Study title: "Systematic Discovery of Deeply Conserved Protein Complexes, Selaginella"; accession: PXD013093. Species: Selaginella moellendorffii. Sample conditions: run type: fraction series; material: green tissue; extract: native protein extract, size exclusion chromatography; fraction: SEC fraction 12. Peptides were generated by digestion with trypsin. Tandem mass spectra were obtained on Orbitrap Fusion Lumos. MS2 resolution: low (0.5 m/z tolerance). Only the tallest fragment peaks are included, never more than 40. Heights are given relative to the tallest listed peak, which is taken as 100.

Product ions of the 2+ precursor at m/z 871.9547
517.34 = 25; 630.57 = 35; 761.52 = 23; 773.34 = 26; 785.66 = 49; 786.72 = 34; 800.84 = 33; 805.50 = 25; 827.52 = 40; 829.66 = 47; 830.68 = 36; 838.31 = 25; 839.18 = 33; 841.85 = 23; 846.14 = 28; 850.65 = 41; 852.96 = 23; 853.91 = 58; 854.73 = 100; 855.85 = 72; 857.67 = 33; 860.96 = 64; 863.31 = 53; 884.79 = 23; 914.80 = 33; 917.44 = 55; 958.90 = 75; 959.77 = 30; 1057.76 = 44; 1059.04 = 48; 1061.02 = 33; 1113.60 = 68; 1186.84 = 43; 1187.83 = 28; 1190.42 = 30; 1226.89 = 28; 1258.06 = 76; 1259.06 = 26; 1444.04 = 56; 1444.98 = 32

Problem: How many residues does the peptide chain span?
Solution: It has 15 residues.

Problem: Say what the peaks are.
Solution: y4 (517.34), y5 (630.57), y7 (829.66), y8 (958.90), y9 (1057.76), y10 (1186.84), y11 (1258.06), y13 (1444.04), b7 (785.66), b8 (914.80), b10 (1113.60), b11 (1226.89), p-H2O++ (863.31), y8 13C (959.77), y10 13C (1187.83), y11 13C (1259.06), y13 13C (1444.98)

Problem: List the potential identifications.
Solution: LWGEAEVEQAIQELK (0.99)